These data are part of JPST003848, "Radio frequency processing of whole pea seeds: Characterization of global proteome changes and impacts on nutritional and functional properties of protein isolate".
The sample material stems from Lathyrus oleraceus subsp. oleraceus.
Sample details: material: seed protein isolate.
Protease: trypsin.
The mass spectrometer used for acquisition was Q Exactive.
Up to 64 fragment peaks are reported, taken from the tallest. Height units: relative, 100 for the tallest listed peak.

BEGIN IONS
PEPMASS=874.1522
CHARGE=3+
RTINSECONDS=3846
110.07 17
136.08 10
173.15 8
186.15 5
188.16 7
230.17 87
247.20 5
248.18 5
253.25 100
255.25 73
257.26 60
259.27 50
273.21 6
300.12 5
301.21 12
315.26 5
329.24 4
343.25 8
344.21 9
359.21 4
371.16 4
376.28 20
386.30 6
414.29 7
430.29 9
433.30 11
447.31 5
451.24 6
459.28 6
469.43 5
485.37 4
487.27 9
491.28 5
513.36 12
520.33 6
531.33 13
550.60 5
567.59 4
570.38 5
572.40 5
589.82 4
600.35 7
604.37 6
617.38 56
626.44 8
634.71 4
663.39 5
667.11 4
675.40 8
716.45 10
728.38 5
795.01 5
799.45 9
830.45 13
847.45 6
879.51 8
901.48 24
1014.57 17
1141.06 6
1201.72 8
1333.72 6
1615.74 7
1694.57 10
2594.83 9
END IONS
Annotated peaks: 110.07 imm H | 136.08 imm Y | 230.17 intact tag | 300.12 PSD internal | 315.26 a1 | 343.25 b1 | 371.16 PSDA internal | 376.28 y1 | 430.29 b2 | 433.30 y2 | 520.33 y3 | 531.33 b3 | 600.35 y4-NH3 | 617.38 y4 | 716.45 y5 | 830.45 b6 | 879.51 y6 | 901.48 b7 | 1014.57 b8 | 1333.72 b11
Likeliest peptide: [TMT6plex]-ISTPSDAIYVGLGTHYVPSGK[TMT6plex] (prob. 99%)
Mods: a TMT 6/10/11-plex tag on the N-terminus and a TMT 6/10/11-plex tag on K21